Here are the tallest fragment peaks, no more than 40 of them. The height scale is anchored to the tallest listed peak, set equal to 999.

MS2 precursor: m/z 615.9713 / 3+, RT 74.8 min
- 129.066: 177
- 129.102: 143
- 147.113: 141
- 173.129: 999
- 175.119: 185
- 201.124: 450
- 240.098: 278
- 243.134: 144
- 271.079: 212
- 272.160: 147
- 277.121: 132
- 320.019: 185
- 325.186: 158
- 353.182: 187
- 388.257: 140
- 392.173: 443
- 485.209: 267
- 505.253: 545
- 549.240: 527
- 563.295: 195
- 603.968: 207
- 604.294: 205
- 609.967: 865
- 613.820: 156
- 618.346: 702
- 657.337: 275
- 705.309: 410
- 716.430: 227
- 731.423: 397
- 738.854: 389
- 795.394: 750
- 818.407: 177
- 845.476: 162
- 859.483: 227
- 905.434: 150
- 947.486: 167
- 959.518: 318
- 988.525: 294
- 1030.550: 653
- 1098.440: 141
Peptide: QQLM(+31.99)STHEQILIC(+57.02)GR (90%)
Modifications: dioxidation on M4 and carbamidomethylation on C13 | Elemental formula: C75H128N24O26S2 | Calculated mass: 1844.8873 Da | Intensity explained: 54% | Bond coverage: 12 of 14 | Protein match: Low-affinity Fe(2+) transport protein (FET4, P40988) | Taxon: Saccharomyces cerevisiae | Precursor neutral mass: 1844.892 Da
Fragment annotation: 175.119 is y1 | 392.173 is y3 | 505.253 is y4 | 618.346 is y5 | 731.423 is y6 | 859.483 is y7 | 988.525 is y8 | 563.295 is y9++ | 613.820 is y10++ | 657.337 is y11++ | 738.854 is y12++ | 795.394 is y13++ | 240.098 is b2-NH3 | 353.182 is b3-NH3 | 485.209 is b8-H2O++ | 549.240 is b9-H2O++ | 609.967 is precursor-H2O+++ | 277.121 is int LM(+31.99)

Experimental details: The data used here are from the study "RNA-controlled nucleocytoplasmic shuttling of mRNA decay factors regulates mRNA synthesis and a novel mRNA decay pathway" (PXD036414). The sample was obtained from Saccharomyces cerevisiae. Conditions of this sample: treatment: anti-FLAG pull-down (bait Xrn1-FLAG); extract: SDS-PAGE in-gel tryptic digest. Peptides were produced with trypsin as the protease. Note that the data were acquired on Q Exactive with HCD fragmentation.